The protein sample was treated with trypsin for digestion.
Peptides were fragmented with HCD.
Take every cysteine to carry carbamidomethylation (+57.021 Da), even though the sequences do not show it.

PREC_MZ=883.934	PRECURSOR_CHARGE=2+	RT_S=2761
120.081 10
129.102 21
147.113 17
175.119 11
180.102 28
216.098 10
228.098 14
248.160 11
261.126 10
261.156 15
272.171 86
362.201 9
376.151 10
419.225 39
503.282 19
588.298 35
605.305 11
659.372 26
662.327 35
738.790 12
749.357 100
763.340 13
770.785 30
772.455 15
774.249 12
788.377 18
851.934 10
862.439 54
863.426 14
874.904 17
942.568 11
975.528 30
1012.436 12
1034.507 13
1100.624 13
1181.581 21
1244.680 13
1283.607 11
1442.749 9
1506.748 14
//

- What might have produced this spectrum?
  IM[Oxidation]DM[Oxidation]GSGTGLLGVELNK, 0.99

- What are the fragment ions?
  {"129.102": "y(1)-18", "147.113": "y(1)", "261.126": "b(2)", "261.156": "y(2)", "376.151": "b(3)", "503.282": "y(4)", "659.372": "y(6)", "772.455": "y(7)", "851.934": "prec-64^2+", "942.568": "y(9)", "1100.624": "y(11)", "1244.680": "y(13)", "1442.749": "y(15)-64", "1506.748": "y(15)"}